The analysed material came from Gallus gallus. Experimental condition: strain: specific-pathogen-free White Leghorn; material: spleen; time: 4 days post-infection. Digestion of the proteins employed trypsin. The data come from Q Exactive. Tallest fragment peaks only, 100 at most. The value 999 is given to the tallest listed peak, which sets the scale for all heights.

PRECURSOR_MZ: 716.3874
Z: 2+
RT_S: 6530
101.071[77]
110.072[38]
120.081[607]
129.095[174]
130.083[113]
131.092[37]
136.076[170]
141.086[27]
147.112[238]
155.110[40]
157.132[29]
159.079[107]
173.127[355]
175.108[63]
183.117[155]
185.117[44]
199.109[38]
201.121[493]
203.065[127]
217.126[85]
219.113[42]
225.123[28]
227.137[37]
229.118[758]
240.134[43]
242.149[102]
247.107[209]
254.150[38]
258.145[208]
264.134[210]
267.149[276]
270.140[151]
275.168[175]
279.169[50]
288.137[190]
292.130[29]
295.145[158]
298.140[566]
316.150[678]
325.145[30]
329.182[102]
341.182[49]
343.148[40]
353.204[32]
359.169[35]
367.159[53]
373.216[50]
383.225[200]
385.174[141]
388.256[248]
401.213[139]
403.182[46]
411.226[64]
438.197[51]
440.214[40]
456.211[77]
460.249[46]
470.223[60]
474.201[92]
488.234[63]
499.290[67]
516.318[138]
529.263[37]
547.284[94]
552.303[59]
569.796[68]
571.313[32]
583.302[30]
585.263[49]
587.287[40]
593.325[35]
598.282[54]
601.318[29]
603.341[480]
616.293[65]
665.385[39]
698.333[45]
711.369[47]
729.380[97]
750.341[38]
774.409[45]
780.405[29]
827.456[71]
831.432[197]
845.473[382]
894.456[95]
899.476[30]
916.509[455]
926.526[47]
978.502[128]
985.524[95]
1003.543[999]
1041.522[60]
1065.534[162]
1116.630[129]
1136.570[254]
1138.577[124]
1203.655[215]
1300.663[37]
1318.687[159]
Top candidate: IDSLSAELSQLQK
Confidence: 99%
Molecular formula: C61H106N16O23
Monoisotopic mass: 1430.7617 Da
Precursor mass error: -1.0 ppm
Explained intensity: 52%
Bonds covered: 11 of 12
Species: Gallus gallus
Measured neutral mass: 1430.760 Da
Interpreted peaks: 1003.543 is y(9) | 229.118 is b(2) | 316.150 is b(3) | 298.140 is b(3)-H2O | 201.121 is a(2) | 603.341 is y(5) | 916.509 is y(8) | 845.473 is y(7) | 388.256 is y(3) | 147.112 is y(1) | 1203.655 is y(11) | 258.145 is y(2)-NH3 | 275.168 is y(2) | 1318.687 is y(12) | 516.318 is y(4) | 1116.630 is y(10) | 203.065 is DS internal | 329.182 is LSQ internal | 242.149 is QL internal | 985.524 is y(9)-H2O | 101.071 is imm Q | 827.456 is y(7)-H2O | 499.290 is y(4)-NH3 | 411.226 is b(4)-H2O | 403.182 is DSLS internal | 698.333 is b(7)-H2O | 1300.663 is y(12)-H2O | 593.325 is y(11)-H2O^2 | 899.476 is y(8)-NH3
Probably co-isolated: QYPFNDLYLEK (2+, m/z 715.35): 292.130 is b(2) | 552.303 is y(4) | 665.385 is y(5) | 894.456 is y(7) | 1041.522 is y(8) | 1138.577 is y(9)